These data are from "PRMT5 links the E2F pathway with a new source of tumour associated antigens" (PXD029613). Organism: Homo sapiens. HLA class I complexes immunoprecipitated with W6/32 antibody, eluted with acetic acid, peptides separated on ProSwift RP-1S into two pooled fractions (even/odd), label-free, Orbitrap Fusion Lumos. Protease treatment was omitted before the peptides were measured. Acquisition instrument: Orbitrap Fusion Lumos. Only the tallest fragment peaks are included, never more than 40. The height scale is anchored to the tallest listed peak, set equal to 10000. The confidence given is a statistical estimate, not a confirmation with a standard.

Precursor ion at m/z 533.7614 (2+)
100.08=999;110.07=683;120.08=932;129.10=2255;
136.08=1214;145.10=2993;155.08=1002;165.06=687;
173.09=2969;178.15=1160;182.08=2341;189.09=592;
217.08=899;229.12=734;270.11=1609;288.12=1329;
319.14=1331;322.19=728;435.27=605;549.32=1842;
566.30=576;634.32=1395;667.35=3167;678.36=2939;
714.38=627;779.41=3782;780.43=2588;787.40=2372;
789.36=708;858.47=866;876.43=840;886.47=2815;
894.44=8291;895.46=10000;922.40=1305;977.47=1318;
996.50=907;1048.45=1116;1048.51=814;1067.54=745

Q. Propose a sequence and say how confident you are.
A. ATDTENIRF
Reliability: near certain

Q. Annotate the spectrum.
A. 322.19 [y2] | 435.27 [y3] | 549.32 [y4] | 678.36 [y5] | 779.41 [y6] | 894.44 [y7] | 173.09 [b2] | 288.12 [b3] | 876.43 [y7-H2O] | 977.47 [y8-H2O] | 155.08 [b2-H2O] | 270.11 [b3-H2O] | 145.10 [a2] | 189.09 [int. TD-CO] | 217.08 [int. TD] | 120.08 [Imm-F]
Further peaks fit a co-eluting peptide: ATDLTREVY, charge 2, m/z 534.27; its peaks: 182.08 [y1] | 566.30 [y4] | 667.35 [y5] | 780.43 [y6] | 787.40 [b7] | 886.47 [b8] | 895.46 [y7] | 996.50 [y8]